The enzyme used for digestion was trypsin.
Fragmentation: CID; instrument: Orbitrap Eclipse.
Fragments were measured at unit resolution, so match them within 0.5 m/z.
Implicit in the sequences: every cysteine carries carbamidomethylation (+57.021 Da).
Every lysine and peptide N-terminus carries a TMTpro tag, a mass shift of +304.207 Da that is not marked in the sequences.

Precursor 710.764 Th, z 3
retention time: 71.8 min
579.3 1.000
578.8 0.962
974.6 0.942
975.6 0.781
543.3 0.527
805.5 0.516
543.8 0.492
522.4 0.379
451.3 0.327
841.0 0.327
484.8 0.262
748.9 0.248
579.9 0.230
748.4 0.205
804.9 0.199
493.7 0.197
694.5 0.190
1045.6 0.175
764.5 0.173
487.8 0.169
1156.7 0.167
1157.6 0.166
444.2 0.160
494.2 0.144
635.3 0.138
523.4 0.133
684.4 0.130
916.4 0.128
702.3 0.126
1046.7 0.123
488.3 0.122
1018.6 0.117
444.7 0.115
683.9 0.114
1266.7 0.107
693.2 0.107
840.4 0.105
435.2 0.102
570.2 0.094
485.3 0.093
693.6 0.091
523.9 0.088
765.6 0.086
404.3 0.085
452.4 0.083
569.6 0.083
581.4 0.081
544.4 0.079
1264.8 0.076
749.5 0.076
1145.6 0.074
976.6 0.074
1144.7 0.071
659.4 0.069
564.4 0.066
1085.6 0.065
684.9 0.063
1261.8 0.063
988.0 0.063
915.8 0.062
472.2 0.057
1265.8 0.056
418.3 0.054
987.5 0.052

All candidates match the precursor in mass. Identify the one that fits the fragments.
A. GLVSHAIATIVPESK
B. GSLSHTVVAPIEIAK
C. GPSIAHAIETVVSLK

B (GSLSHTVVAPIEIAK).

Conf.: confident
Annotated peaks: 451.3 is y1, 522.4 is y2, 635.3 is y3, 764.5 is y4, 974.6 is y6, 487.8 is y6^2, 1045.6 is y7, 1144.7 is y8, 444.2 is b6^2, 493.7 is b7^2, 1085.6 is b8, 543.3 is b8^2, 1156.7 is b9, 578.8 is b9^2, 684.4 is b11^2, 748.4 is b12^2, 804.9 is b13^2, 841.0 is b14^2, 484.8 is b7-H2O^2, 452.4 is y1+i, 765.6 is y4+i, 1046.7 is y7+i